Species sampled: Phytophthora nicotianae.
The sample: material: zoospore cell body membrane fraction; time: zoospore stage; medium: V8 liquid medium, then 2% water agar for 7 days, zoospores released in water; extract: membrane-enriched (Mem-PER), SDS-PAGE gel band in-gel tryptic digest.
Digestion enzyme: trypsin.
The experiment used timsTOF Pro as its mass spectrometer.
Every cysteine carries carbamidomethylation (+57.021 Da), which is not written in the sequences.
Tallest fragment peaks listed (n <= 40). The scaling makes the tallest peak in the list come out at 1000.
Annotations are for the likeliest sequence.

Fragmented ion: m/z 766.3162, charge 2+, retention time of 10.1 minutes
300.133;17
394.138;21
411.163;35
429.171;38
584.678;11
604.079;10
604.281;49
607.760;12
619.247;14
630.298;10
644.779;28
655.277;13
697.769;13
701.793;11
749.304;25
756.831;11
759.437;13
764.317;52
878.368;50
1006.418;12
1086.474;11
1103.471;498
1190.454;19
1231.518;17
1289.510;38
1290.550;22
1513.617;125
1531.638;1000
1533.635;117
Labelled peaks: y5 (604.281), y6 (764.317), y7 (878.368), y8 (1006.418), y9 (1103.471), y10 (1231.518), y11++ (644.779), y12++ (701.793), b4 (429.171), y10-NH3++ (607.760), b4-H2O (411.163), p (1531.638), int. NGQ (300.133)
Candidate: ENGQPQNCGGQ(deam)WR
Conf.: fairly confident, 95%
Formula: C61H90N22O23S
Monoisotopic mass: 1530.6270 Da
Precursor error: -6.0 ppm
Cleavages seen: 8 of 12
Taxon: Homo sapiens